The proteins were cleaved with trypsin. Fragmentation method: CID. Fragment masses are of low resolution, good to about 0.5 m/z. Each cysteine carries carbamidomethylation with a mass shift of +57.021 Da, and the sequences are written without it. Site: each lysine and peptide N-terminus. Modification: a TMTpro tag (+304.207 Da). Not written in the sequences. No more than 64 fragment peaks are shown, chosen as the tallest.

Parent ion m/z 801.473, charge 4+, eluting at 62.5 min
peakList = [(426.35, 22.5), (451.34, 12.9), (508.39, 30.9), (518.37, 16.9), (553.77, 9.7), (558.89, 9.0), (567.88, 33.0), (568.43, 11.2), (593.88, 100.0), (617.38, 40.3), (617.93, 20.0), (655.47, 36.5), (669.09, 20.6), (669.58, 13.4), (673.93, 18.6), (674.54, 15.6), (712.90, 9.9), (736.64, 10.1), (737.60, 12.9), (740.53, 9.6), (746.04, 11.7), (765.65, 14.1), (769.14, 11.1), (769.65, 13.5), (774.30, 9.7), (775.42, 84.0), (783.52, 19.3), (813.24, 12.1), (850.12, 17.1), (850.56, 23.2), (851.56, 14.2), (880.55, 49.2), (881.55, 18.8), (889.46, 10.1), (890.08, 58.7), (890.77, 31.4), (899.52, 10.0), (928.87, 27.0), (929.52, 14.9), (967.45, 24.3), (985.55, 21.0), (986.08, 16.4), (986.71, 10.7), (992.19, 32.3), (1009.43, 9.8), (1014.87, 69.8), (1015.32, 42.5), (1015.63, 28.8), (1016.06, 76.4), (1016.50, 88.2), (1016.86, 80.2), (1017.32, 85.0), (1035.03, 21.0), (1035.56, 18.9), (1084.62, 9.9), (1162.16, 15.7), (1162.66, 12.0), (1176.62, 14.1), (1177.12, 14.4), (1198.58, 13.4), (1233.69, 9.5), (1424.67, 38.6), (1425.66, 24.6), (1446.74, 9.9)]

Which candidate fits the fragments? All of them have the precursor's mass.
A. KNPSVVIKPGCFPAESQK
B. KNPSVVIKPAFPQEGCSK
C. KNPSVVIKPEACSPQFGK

Answer: C

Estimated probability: 99%
Fragment ions:
  451.34 y1
  508.39 y2
  655.47 y3
  783.52 y4
  880.55 y5
  967.45 y6
  1198.58 y8
  1424.67 y10
  712.90 y10^2
  985.55 y12^2
  1035.03 y13^2
  1084.62 y14^2
  1176.62 y16^2
  737.60 b1
  426.35 b2^2
  518.37 b4^2
  567.88 b5^2
  617.38 b6^2
  673.93 b7^2
  890.08 b8^2
  1162.16 b13^2
  775.42 b13^3
  899.52 b16^3
  1233.69 y17^2 or b6
  881.55 y5 M+1
  1425.66 y10 M+1